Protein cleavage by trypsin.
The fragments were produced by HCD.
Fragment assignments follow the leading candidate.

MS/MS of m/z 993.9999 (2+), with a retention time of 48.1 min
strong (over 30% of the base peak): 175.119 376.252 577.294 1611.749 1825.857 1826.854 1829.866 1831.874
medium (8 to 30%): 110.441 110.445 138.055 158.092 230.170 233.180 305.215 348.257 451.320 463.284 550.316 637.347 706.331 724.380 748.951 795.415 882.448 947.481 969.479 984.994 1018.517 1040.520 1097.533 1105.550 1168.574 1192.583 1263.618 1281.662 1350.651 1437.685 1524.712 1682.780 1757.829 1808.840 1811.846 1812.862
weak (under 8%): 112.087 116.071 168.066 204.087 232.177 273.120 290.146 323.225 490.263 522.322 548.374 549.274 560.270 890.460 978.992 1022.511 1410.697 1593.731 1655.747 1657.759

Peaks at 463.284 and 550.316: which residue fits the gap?
The spacing comes out at 87.032. That corresponds to serine (S), residue mass 87.032.

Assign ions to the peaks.
175.119: y(1) +R, 290.146: y(2) +D, 490.263: y(4) +SL, 577.294: y(5) +S, 706.331: y(6) +E, 890.460: y(8) +AL, 947.481: y(9) +G, 1018.517: y(10) +A, 1105.550: y(11) +S, 1192.583: y(12) +S, 1263.618: y(13) +A, 1350.651: y(14) +S, 1437.685: y(15) +S, 1524.712: y(16) +S, 1611.749: y(17) +S, 376.252: b(1) +[+304.2071]-A, 463.284: b(2) +S, 550.316: b(3) +S, 637.347: b(4) +S, 724.380: b(5) +S, 795.415: b(6) +A, 882.448: b(7) +S, 969.479: b(8) +S, 1040.520: b(9) +A, 1097.533: b(10) +G, 1168.574: b(11) +A, 1281.662: b(12) +L, 1410.697: b(13) +E, 158.092: y(1)-NH3, 273.120: y(2)-NH3, 560.270: y(5)-NH3, 1593.731: y(17)-H2O, 1022.511: b(9)-H2O, 348.257: a(1), 522.322: a(3), 984.994: precursor-H2O 2+, 112.087: Imm-R-NH3, 305.215: tag ion

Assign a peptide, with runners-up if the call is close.
[+304.2071]-ASSSSASSAGALESSLDR, probability 99%

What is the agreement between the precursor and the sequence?
The computed m/z is 993.9986; the error is therefore +1.3 ppm.

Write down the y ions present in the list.
y1, y2, y4, y5, y6, y8, y9, y10, y11, y12, y13, y14, y15, y16 and y17.

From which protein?
Regulation of nuclear pre-mRNA domain-containing protein 2 (RPRD2, Q5VT52, Homo sapiens), residues 12 to 29.